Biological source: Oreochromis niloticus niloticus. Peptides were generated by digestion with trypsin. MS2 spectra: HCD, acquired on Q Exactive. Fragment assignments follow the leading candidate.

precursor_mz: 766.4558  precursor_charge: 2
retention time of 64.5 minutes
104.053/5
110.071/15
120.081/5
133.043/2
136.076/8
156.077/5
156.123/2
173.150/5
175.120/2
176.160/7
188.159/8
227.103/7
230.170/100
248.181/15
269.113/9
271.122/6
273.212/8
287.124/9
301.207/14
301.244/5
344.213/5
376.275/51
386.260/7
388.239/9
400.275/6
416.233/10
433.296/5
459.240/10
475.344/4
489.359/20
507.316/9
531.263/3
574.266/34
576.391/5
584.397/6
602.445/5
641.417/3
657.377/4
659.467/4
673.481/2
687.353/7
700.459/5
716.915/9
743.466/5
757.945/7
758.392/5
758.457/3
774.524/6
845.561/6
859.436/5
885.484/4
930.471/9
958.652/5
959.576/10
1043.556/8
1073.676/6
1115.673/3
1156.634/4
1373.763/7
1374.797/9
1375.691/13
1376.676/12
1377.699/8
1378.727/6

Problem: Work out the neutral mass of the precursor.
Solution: Using (m/z − 1.00728) × 2, the mass is 1530.897 Da.

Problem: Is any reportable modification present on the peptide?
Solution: Yes, it bears a TMT 6/10/11-plex tag on the N-terminus and a TMT 6/10/11-plex tag on K10.

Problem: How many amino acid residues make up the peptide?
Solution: 10 residues.

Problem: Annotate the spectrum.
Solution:
376.275	y1 +K(+229.16)
489.359	y2 +L
602.445	y3 +I
673.481	y4 +A
774.524	y5 +T
845.561	y6 +A
958.652	y7 +L
1073.676	y8 +D
344.213	b1 +(+229.16)-N
459.240	b2 +D
574.266	b3 +D
687.353	b4 +L
758.392	b5 +A
859.436	b6 +T
930.471	b7 +A
1043.556	b8 +I
1156.634	b9 +L
757.945	prec-NH3++
230.170	intact tag

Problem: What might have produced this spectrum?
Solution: (+229.16)-NDDLATAILK(+229.16) (very strong, 99%)

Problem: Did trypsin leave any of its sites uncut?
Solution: None present.

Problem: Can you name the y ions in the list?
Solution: y1, y2, y3, y4, y5, y6, y7 and y8.

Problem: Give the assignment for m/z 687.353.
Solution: At m/z 687.353: b4, corresponding to the first 4 residues (NDDL), charge 1+.